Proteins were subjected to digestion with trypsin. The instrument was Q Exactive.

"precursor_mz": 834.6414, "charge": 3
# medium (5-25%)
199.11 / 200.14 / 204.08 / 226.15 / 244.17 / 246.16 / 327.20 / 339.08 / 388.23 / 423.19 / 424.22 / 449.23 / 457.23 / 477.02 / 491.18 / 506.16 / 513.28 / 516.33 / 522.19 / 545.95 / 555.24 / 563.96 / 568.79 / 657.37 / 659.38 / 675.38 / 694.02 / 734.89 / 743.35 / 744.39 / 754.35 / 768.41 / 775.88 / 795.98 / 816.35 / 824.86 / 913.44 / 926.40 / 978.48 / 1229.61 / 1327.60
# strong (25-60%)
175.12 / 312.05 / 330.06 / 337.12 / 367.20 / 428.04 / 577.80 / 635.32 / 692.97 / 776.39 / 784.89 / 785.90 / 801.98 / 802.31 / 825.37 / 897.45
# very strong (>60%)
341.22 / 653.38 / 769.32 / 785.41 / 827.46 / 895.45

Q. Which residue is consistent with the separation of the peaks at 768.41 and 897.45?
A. gap=129.04; residue=glutamate (E); residue mass=129.04

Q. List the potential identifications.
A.
1) DDS(ph)HS(ph)AEDSEDEKEDHKNVR, 0.95

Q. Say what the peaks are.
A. 175.12 y1, 327.20 y5(2+), 388.23 y3, 449.23 y7(2+), 513.28 y8(2+), 516.33 y4, 568.79 y9-H2O(2+), 577.80 y9(2+), 635.32 y10(2+), 653.38 y5, 743.35 y12(2+), 768.41 y6, 801.98 precursor-H3PO4(3+), 897.45 y7

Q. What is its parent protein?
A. Nuclear casein kinase and cyclin dependent kinase substrate 1 (NUCKS1, A0A5F7ZFR6, Macaca mulatta), residues 76 to 95 (not unique: other genes encoding it, 1).

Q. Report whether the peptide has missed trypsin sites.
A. 2, C-terminal to K13 and K17.

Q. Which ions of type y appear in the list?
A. y1, y3, y4, y5, y6, y7, y8, y9, y10 and y12.